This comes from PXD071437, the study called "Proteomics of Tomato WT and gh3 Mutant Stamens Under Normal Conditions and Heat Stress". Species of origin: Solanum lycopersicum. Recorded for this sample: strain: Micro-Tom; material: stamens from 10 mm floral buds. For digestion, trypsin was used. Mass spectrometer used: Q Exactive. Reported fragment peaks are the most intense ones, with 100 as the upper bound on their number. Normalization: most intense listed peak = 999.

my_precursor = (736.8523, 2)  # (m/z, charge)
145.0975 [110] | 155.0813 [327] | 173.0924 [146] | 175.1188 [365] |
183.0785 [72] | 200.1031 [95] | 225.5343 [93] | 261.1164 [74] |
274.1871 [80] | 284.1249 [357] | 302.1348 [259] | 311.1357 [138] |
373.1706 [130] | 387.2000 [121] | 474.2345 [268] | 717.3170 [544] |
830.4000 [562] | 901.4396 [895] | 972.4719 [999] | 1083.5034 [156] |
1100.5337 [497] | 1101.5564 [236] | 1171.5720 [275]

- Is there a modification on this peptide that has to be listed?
  No, none to report.

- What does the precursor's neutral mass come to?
  Neutral mass = 2 × (m/z − 1.00728) = 1471.690 Da.

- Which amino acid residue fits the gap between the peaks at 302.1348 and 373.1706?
  Here the gap is 71.0358, a match for alanine (A) with its residue mass of 71.0371.

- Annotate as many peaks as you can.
  175.12 [y1], 387.20 [y3], 474.23 [y4], 717.32 [y6], 830.40 [y7], 901.44 [y8], 972.47 [y9], 1100.53 [y10], 1171.57 [y11], 173.09 [b2], 302.13 [b3], 373.17 [b4], 1083.50 [y10-NH3], 155.08 [b2-H2O], 284.12 [b3-H2O], 145.10 [a2], 200.10 [int. AQ]

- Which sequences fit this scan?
  ATEAQAAINESPDR
How sure: 99%
Alternative assignments: none

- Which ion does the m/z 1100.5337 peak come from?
  m/z 1100.5337 represents y10, namely the last 10 residues (QAAINESPDR), charge 1+.

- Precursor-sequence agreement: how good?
  That is an error of -0.2 ppm, since the calculated m/z is 736.8524.

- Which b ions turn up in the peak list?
  b2, b3 and b4.